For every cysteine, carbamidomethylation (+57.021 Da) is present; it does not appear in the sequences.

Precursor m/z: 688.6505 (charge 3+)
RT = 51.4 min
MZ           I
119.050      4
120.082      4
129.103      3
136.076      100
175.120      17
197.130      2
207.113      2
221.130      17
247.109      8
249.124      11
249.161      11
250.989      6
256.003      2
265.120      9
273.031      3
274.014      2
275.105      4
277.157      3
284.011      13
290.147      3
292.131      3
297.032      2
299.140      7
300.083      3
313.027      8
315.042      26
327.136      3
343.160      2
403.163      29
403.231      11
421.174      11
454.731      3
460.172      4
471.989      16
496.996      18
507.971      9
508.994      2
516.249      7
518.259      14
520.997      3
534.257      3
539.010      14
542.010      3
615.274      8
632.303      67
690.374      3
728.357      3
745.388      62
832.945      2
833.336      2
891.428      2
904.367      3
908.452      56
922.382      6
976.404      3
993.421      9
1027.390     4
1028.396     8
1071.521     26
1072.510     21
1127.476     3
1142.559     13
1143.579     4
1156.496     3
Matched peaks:
175.120 → y1
290.147 → y2
403.231 → y3
518.259 → y4
632.303 → y5
745.388 → y6
908.452 → y7
454.731 → y7++
1071.521 → y8
1142.559 → y9
421.174 → b3
534.257 → b4
922.382 → b8
993.421 → b9
1156.496 → b10
615.274 → y5-NH3
728.357 → y6-NH3
891.428 → y7-NH3
275.105 → b2-H2O
403.163 → b3-H2O
516.249 → b4-H2O
833.336 → b7-H2O
904.367 → b8-H2O
976.404 → b9-NH3
265.120 → a2
249.161 → int YL-CO
277.157 → int YL
292.131 → int YQ
299.140 → int YY-CO
327.136 → int YY
136.076 → Imm-Y
ID: EYQLN[+0.9840]DSAAYYLNDLDR (prob. 0.99)
PTMs: deamidation on N5
Formula: C90H130N22O34
Precursor mass error: +8.6 ppm
Cleavages seen: 11 of 16
Residues whose order the peaks leave open: E1-Q3, N5-A8

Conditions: Organism: Homo sapiens. Fragmentation: HCD.